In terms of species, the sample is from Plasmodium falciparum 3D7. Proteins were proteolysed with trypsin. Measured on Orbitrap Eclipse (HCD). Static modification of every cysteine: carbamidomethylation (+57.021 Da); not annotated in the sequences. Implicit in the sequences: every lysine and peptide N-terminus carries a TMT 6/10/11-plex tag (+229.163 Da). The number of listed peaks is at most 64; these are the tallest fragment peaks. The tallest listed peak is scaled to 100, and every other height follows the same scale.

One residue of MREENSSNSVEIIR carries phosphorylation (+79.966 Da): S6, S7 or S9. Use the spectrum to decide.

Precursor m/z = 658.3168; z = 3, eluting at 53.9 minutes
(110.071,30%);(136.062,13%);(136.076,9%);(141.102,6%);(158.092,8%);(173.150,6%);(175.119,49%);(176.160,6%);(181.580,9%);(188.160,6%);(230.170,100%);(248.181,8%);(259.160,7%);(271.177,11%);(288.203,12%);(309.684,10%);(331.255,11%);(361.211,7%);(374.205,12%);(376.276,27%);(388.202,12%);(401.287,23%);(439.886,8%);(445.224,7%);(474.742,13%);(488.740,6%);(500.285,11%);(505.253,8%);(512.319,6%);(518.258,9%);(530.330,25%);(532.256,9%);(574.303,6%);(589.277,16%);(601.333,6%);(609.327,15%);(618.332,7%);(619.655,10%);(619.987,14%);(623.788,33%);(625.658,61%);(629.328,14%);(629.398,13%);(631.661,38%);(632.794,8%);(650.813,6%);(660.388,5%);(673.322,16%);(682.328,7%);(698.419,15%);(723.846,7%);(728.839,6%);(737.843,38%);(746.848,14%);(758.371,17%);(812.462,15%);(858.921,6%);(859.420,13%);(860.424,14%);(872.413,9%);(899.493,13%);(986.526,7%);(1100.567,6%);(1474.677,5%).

b(7)++ at 532.256 and b(8)++ at 589.277 can be explained by S9 but not by S7. The modification must be on S9, not on S6, to fit b(6)++ at 488.740, b(7)++ at 532.256 and b(8)++ at 589.277. With the modification at S9, the peptide reads MREENSSNS[Phospho]VEIIR.

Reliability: almost certain, 99%
Ions assigned: 158.092 -> y(1)-NH3, 175.119 -> y(1), 230.170 -> cleaved tag, 259.160 -> b(2)++, 271.177 -> y(2)-NH3, 288.203 -> y(2), 361.211 -> b(1), 388.202 -> b(4)++, 401.287 -> y(3), 445.224 -> b(5)++, 488.740 -> b(6)++, 500.285 -> b(2)-NH3, 512.319 -> y(4)-H2O, 530.330 -> y(4), 532.256 -> b(7)++, 589.277 -> b(8)++, 623.788 -> b(9)-H3PO4++, 625.658 -> parent-H3PO4+++, 629.328 -> b(3)-NH3, 629.398 -> y(5), 673.322 -> b(10)-H3PO4++, 698.419 -> y(6)-H3PO4, 737.843 -> b(11)-H3PO4++, 758.371 -> b(4)-NH3, 812.462 -> y(7)-H3PO4, 872.413 -> b(5)-NH3, 899.493 -> y(8)-H3PO4, 986.526 -> y(9)-H3PO4, 1100.567 -> y(10)-H3PO4, 1474.677 -> b(11)-H3PO4